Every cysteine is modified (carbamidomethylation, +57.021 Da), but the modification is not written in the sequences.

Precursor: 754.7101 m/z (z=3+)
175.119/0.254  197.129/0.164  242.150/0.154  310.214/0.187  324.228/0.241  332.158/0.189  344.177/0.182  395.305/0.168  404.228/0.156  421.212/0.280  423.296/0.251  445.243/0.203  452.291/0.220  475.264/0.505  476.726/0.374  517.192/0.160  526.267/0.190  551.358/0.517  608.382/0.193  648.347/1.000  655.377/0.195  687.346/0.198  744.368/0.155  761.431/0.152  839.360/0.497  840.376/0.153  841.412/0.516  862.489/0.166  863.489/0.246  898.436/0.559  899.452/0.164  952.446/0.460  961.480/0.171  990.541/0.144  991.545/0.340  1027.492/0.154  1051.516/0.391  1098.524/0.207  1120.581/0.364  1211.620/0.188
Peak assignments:
175.119 y1 +R
404.228 y3 +TQ
475.264 y4 +A
687.346 y6 +PN[+0.9840]
344.177 y6++
744.368 y7 +G
841.412 y8 +P
421.212 y8++
898.436 y9 +G
1027.492 y10 +E
1098.524 y11 +A
1211.620 y12 +L
839.360 b8
952.446 b9 +L
476.726 b9++
1051.516 b10 +V
526.267 b10++
242.150 int(QL)
What it could be: {"HQDTATGQLVLAEGPGPN[+0.9840]ATQR": "98%"}
PTMs: deamidation on N18 | Cleavages seen: 12 of 21 | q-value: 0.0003 | Taxon: Myxococcus xanthus | Precursor neutral mass: 2261.108 Da | Order taken from the database: H1-Q8, P17-N18, T20-Q21

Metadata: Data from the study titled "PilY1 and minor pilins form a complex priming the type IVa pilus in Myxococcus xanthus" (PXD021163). The sample analysed here came from Myxococcus xanthus DK 1622. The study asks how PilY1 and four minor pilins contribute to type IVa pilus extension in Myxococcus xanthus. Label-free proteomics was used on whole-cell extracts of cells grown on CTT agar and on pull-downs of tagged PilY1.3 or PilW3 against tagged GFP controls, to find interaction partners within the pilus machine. Proteolysis was carried out with trypsin. MS used: Q Exactive.